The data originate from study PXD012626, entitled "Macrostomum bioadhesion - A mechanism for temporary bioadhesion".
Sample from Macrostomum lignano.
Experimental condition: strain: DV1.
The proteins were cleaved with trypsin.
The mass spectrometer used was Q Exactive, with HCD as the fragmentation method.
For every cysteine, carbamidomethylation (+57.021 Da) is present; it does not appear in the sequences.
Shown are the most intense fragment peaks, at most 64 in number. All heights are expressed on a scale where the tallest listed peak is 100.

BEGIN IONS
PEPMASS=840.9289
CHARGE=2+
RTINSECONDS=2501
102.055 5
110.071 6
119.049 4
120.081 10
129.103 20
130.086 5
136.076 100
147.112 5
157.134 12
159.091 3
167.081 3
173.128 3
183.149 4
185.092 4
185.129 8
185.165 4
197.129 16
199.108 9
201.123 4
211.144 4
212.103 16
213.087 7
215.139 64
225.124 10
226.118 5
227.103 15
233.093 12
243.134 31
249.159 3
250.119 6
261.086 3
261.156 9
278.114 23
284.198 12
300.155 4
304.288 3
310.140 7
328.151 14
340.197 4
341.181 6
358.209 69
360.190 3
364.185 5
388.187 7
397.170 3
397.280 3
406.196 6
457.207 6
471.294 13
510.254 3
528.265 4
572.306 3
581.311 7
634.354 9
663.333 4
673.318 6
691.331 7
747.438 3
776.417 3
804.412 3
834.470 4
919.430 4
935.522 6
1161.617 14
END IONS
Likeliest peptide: ELYNPETSLYLPNK
Confidence: 0.99
Error: +1.5 ppm; Share of listed intensity explained: 77%; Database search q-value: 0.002; Measured neutral mass: 1679.843 Da
Peak assignments: y1 at 147.11, y2 at 261.16, y3 at 358.21, y4 at 471.29, y5 at 634.35, y6 at 747.44, y7 at 834.47, y8 at 935.52, y10 at 1161.62, y10²⁺ at 581.31, b2 at 243.13, b3 at 406.20, y1-H2O at 129.10, y1-NH3 at 130.09, y3-H2O at 340.20, y3-NH3 at 341.18, y10-H2O²⁺ at 572.31, b2-H2O at 225.12, b3-H2O at 388.19, a1 at 102.06, a2 at 215.14, int. SL-CO at 173.13, int. LP-CO at 183.15, int. PE-CO at 199.11, int. SL at 201.12, int. LP at 211.14, int. NP at 212.10, int. PE at 227.10, int. YN-CO at 250.12, int. YN at 278.11, int. PET-H2O at 310.14, int. PET at 328.15, int. SLY at 364.19, int. PETSL at 528.27, int. PETSLY at 691.33, immonium Y at 136.08